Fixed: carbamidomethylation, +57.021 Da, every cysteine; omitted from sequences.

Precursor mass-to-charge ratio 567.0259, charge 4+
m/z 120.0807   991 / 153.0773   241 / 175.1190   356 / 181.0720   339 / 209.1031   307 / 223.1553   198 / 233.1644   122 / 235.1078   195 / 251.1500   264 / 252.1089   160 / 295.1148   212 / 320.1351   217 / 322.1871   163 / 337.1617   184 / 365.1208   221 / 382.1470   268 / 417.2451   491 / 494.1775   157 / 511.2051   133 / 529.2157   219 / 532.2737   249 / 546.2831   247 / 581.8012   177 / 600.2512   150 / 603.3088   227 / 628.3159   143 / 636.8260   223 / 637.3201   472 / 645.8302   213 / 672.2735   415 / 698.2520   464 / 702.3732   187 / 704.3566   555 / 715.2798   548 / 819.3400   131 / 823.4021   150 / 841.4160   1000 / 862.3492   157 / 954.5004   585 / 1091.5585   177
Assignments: 120.0807 [F immonium], 153.0773 [a1], 175.1190 [y1], 181.0720 [b1], 209.1031 [internal-AH], 223.1553 [internal-HL-28], 235.1078 [internal-SF], 251.1500 [internal-HL], 295.1148 [b2], 322.1871 [internal-AHL], 337.1617 [internal-QAH], 365.1208 [b3-17], 382.1470 [b3], 417.2451 [y3], 511.2051 [b4-18], 529.2157 [b4], 532.2737 [y4], 546.2831 [y9^2], 581.8012 [y10^2], 600.2512 [b5], 603.3088 [y5], 636.8260 [y11-18^2], 637.3201 [y11-17^2], 645.8302 [y11^2], 698.2520 [b6-17], 702.3732 [y12^2], 704.3566 [y6], 715.2798 [b6], 823.4021 [y7-18], 841.4160 [y7], 862.3492 [b7], 954.5004 [y8], 1091.5585 [y9]
Top hit: (+43.01)-HNSFADFLQAHLHTADLER
Certainty: 99%
Chemical formula: C99H145N31O31; Error: +1.0 ppm; Share of listed intensity explained: 89%; From protein: E3 ubiquitin-protein ligase RNF213 (RNF213, Q63HN8); Location: 3293-3311; Organism: Homo sapiens; Measured neutral mass: 2264.074 Da

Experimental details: The origin of the sample is Homo sapiens. Recorded for this sample: clinical group: histologically normal; time: adult; material: monocytes; extract: basic reversed-phase peptide fractionation; method: basic reversed-phase fractionation, LTQ Orbitrap Elite; fraction: 16. Digested with trypsin. Fragmentation method: HCD.